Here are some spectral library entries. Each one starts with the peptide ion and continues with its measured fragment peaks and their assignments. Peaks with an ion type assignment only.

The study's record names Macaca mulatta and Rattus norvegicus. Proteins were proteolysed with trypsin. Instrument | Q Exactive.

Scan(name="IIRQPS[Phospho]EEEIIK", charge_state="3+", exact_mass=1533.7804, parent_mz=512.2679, m_z=[129.102,130.086,147.112,199.180,227.175,260.196,285.167,373.280,383.276,532.768,605.823,631.367,654.810,662.365,926.478,1064.533,1162.507,1177.617], y=[51.2,38.6,59.2,68.8,9.2,38.5,11.7,9.9,10.7,13.0,89.8,10.4,11.6,100.0,13.0,52.8,8.7,15.6], ion=["y1-H2O","y1-NH3","y1","a2","b2","y2","int. RQ","y3","b3","b9-H3PO4++","y10-H3PO4++","y5","y10++","y11-H3PO4++","y8-H3PO4","b9-H3PO4","b9","b10-H3PO4"])
ID confidence: firm

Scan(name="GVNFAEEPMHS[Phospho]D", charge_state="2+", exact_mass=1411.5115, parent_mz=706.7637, m_z=[102.055,110.071,120.081,129.102,157.097,201.086,203.066,234.123,259.091,262.118,271.139,333.156,340.123,366.158,438.100,568.216,666.191,777.224,826.294,897.335,906.262,995.309,1044.411], y=[16.7,16.5,26.2,100.0,33.8,8.6,7.2,33.3,6.2,15.9,41.8,9.9,23.6,6.5,28.3,37.8,47.9,14.3,7.9,19.2,14.1,20.9,8.0], ion=["Imm-E","Imm-H","Imm-F","a2","b2","int. AE","y2-H3PO4","int. NF-CO","int. EE","int. NF","b3","int. NFA","y3-H3PO4","int. PMH","y3","y5-H3PO4","y5","y6-H2O","y7-H3PO4","y8-H3PO4","y7-H2O","y8","y9-H3PO4"])
ID confidence: firm

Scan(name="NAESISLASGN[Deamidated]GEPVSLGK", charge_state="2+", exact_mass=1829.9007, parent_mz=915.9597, m_z=[129.102,147.112,186.087,204.133,315.127,384.150,402.163,404.248,497.235,600.370,786.429,1045.514,1116.542,1229.638,1316.664], y=[12.9,13.8,49.5,11.9,20.1,38.1,18.8,47.8,11.3,100.0,41.9,42.4,47.4,16.2,47.5], ion=["y1-H2O","y1","b2","y2","b3","b4-H2O","b4","y4","b5-H2O","y6","y8","y11","y12","y13","y14"])
ID confidence: firm